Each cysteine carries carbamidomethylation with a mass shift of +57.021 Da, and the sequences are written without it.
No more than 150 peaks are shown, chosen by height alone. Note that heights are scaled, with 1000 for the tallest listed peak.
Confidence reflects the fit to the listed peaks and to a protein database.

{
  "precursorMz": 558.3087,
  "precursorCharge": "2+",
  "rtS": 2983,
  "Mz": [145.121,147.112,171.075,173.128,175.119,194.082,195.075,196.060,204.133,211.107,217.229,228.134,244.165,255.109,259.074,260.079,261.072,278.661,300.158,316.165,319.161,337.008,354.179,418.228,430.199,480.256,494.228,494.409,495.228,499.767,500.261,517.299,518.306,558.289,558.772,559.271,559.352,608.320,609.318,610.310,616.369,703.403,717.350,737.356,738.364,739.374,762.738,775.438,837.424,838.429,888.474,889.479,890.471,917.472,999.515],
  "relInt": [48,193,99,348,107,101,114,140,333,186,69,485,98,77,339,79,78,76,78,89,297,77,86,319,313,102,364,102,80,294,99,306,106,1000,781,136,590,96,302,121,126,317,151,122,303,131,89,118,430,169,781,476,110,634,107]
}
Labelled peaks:
* 147.112 = y1 +K
* 204.133 = y2 +G
* 319.161 = y3 +D
* 418.228 = y4 +V
* 517.299 = y5 +V
* 616.369 = y6 +V
* 703.403 = y7 +S
* 888.474 = y9 +NA
* 228.134 = b2 +VQ
* 999.515 = y10-NH3
* 499.767 = y10-H2O^2+
* 500.261 = y10-NH3^2+
* 211.107 = b2-NH3
* 518.306 = y5 13C
* 889.479 = y9 13C
Possible identities: {"VQNASVVVDGK": "near certain, 99%"}
Mods: none
Formula: C47H82N14O17
Calculated monoisotopic mass: 1114.5982 Da
Precursor error: +4.1 ppm
Matched intensity: 35%
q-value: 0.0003
From protein: D-aminoacyl-tRNA deacylase (dtd, Q6MMK8)

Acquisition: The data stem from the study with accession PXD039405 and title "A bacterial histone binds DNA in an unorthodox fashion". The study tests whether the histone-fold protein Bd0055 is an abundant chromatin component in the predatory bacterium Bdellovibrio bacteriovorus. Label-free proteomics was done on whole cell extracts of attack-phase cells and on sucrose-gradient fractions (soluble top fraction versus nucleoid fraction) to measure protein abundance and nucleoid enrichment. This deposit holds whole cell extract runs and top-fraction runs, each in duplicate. Sample details: organism: Bdellovibrio bacteriovorus; material: cells; extract: whole cell extract; method: Q Exactive, HCD, 120 min gradient. Cleavage enzyme: trypsin. Fragmented using HCD.